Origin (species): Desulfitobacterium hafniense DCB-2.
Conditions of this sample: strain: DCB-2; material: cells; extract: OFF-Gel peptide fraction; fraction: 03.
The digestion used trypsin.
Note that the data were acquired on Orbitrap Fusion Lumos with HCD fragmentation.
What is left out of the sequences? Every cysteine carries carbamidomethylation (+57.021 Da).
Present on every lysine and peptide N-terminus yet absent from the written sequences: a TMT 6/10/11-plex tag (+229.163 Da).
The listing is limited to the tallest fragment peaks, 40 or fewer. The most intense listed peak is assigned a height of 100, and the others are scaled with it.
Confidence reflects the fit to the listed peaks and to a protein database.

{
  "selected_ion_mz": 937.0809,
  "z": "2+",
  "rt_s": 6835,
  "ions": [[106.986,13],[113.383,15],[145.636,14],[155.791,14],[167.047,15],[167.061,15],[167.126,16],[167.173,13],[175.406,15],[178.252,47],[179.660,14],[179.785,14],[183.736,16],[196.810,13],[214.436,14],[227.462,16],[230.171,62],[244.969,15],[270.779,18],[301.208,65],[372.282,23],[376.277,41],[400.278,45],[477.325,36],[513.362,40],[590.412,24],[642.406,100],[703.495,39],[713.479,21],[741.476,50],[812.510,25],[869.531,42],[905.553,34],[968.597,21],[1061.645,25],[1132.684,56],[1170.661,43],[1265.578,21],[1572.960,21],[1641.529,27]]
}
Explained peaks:
230.171: tag ion
301.208: b1
372.282: a2
376.277: y1
400.278: b2
477.325: y2
513.362: b3
590.412: y3
642.406: b4
703.495: y4
713.479: a5
741.476: b5
812.510: b6
869.531: b7
905.553: y6
968.597: b8
1061.645: y8
1132.684: y9
1170.661: b10
1572.960: y13
Rank 1: AVLEVAGVSDILTK 0.99
Error: +7.2 ppm
Species: Desulfitobacterium hafniense
Measured neutral mass: 1872.147 Da